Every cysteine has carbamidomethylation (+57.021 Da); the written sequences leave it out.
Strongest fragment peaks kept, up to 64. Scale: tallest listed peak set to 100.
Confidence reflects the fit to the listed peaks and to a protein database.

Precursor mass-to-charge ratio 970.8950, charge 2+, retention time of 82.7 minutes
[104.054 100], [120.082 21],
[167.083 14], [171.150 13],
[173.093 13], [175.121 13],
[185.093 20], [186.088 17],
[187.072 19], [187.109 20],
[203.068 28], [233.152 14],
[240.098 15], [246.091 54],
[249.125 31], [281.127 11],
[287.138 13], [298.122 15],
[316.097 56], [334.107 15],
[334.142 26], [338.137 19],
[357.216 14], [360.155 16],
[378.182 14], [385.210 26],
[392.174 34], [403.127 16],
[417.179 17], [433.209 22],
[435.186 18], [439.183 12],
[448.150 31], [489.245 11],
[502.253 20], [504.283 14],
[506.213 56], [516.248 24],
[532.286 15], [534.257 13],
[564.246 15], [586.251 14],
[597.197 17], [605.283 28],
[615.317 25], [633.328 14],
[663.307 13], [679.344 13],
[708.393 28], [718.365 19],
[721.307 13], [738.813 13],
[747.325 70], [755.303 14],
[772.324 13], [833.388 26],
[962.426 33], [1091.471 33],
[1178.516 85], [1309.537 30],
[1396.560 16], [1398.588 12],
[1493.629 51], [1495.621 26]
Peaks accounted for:
immonium M	104.05
y10	1178.52
y13++	747.33
y4	506.21
b3-H2O	316.10
internal-MN	246.09
y13	1493.63
y3	392.17
y9	1091.47
y8	962.43
b4	448.15
y11	1309.54
y5	605.28
b2	203.07
y7	833.39
internal-PS	185.09
y6	718.37
y12	1396.56
b3	334.11
internal-PS-H2O	167.08
y1	175.12
y13-NH3++	738.81
Proposed peptides:
1. DSMNPSMSEEDIVNGCR [99%]
Modified residues: only the fixed ones
Error: +2.3 ppm
Intensity explained: 54%
Bond coverage: 14 of 16
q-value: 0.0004
Organism: Marchantia polymorpha
Stretches of unproven order: D1-S2, G15-C16

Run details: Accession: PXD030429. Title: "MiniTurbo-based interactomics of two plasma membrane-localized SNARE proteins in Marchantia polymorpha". Sample organism: Marchantia polymorpha. The study sets up miniTurbo-based proximity biotin labelling in the liverwort Marchantia polymorpha, using the plasma membrane SNARE proteins MpSYP12A and MpSYP13B as baits. Streptavidin pulldowns are compared with a Myc co-immunoprecipitation approach to identify candidate interactors of each SNARE. Protein cleavage by trypsin. Fragmentation was carried out by HCD, with Q Exactive as the instrument.